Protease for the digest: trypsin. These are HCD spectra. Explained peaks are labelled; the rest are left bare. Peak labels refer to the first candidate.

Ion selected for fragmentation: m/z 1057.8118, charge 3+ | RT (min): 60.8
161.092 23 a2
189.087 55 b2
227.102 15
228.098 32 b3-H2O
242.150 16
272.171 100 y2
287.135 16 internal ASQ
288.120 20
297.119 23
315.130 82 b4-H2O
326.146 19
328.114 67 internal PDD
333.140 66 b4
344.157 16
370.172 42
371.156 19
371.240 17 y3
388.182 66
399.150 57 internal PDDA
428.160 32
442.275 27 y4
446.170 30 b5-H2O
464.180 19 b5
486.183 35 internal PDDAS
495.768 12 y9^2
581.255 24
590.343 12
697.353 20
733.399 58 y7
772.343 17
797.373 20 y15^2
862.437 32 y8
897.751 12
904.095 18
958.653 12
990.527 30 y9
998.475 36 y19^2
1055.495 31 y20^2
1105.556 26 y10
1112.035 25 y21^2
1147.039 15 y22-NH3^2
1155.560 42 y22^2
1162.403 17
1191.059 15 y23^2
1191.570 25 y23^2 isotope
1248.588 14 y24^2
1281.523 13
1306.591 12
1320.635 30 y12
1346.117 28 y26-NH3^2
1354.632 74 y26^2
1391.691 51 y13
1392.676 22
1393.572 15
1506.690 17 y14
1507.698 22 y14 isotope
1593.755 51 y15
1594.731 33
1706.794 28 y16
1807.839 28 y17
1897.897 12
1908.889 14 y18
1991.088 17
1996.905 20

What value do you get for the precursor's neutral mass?
That works out to 3170.414 Da: (m/z − 1.00728) × 3.

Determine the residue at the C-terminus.
R = arginine.

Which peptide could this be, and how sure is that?
1. TSGSMPDDASLNSTTLSDASQDKEGSFAVPR (0.90)